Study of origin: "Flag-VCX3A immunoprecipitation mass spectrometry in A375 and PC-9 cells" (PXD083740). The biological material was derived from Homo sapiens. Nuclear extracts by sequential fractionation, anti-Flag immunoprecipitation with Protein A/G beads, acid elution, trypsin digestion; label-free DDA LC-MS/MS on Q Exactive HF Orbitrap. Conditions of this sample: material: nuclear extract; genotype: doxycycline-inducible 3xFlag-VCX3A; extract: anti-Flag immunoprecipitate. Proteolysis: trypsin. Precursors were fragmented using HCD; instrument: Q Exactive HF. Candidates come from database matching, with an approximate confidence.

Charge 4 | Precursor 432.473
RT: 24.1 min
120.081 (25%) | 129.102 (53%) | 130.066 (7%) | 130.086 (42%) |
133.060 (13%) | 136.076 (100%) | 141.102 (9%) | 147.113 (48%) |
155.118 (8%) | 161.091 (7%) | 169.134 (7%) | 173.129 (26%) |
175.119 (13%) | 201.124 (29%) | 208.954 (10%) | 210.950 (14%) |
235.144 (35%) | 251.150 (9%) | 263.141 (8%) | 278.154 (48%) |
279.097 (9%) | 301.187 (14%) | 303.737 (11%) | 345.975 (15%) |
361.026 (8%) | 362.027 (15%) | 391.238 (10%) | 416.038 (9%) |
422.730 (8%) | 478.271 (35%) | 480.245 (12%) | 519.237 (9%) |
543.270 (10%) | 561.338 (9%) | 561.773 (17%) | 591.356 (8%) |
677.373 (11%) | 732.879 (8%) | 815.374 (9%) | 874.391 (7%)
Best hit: VYDERKEESISLMK (very high)
Elemental formula: C74H123N19O26S
Calculated mass: 1725.8607 Da
Matched intensity: 63%
Cleavages seen: 7 of 13
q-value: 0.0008
Species: Homo sapiens
Order not shown by the fragments: D3-S9
Annotated peaks: y1 = 147.113, y2 = 278.154, y3 = 391.238, y4 = 478.271, y5 = 591.356, y12^2+ = 732.879, y13^3+ = 543.270, b2 = 263.141, y1-H2O = 129.102, y1-NH3 = 130.086, a2 = 235.144, internal-SI-CO = 173.129, internal-SI = 201.124, internal-YD = 279.097, immonium Y = 136.076